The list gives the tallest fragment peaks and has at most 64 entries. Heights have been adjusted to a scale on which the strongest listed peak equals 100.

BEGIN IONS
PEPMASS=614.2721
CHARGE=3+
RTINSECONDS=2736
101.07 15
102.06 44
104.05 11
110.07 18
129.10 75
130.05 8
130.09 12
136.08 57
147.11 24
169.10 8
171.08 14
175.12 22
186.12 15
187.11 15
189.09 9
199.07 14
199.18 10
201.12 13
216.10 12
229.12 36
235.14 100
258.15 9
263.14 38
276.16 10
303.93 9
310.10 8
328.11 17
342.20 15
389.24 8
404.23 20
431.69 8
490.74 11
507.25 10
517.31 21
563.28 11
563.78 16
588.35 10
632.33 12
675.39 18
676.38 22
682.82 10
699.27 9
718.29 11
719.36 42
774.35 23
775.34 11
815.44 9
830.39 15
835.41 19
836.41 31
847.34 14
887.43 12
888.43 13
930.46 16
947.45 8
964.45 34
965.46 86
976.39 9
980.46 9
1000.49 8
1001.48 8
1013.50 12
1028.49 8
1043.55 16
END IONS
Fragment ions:
147.11: y1 +K
276.16: y2 +E
389.24: y3 +L
632.33: y5 +DQ
719.36: y6 +S
682.82: y11^2+
129.10: y1-18
130.09: y1-17
258.15: y2-18
830.39: y7-17
199.07: b2-18
328.11: b3-18
718.29: b6-18
847.34: b7-18
976.39: b8-18
102.06: a1
189.09: a2
101.07: imm. Q
104.05: imm. M
Call: ESEMKMEEQSDQLEK
Confidence in the match: 99%
Elemental formula: C73H121N19O32S2
Theoretical neutral mass: 1839.7866 Da
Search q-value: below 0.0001
Source protein: Huntingtin-interacting protein 1-related protein (Hip1r, Q9JKY5)
Position in protein: 502-516
Neutral mass: 1839.794 Da

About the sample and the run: Species sampled: Mus musculus. Recorded for this sample: genotype: wild type; health: healthy. The proteins were cleaved with trypsin. Acquired on Q Exactive HF-X with HCD.